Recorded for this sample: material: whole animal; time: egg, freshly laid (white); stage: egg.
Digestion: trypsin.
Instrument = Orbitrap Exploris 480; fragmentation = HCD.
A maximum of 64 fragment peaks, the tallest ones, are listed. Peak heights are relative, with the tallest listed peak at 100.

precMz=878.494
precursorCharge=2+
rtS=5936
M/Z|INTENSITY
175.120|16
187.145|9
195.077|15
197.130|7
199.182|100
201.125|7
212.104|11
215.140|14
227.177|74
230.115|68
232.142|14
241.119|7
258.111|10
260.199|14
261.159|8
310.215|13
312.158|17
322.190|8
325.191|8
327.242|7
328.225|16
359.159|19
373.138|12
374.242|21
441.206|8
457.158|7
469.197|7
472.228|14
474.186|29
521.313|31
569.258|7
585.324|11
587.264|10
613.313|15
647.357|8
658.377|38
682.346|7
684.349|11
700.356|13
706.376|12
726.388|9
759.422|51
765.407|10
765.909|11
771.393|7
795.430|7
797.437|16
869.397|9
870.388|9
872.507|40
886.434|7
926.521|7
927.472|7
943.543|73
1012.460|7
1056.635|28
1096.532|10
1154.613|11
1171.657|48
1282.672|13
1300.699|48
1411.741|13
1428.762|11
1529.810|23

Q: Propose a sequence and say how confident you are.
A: LLTQEDIALTHFNLK (prob. 99%)

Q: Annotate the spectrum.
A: y2 at 260.20, y3 at 374.24, y4 at 521.31, y5 at 658.38, y6 at 759.42, y7 at 872.51, y8 at 943.54, y9 at 1056.64, y10 at 1171.66, y11 at 1300.70, y12 at 1428.76, y13 at 1529.81, y13++ at 765.41, b2 at 227.18, b3 at 328.23, b5 at 585.32, b6 at 700.36, y8-NH3 at 926.52, y12-NH3 at 1411.74, y12-NH3++ at 706.38, b3-H2O at 310.22, b6-H2O at 682.35, b7-H2O at 795.43, a2 at 199.18, internal LT-CO at 187.15, internal LT-H2O at 197.13, internal TQ-H2O at 212.10, internal LT at 215.14, internal TQ at 230.12, internal QE at 258.11, internal TQE at 359.16, internal QED at 373.14, internal TQED at 474.19, y13++ M+1 at 765.91

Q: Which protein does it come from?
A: Vitellogenin (VG, Q27309), residues 1124 to 1138; the same sequence is also encoded elsewhere (other genes: 1).

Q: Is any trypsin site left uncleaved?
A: It has none.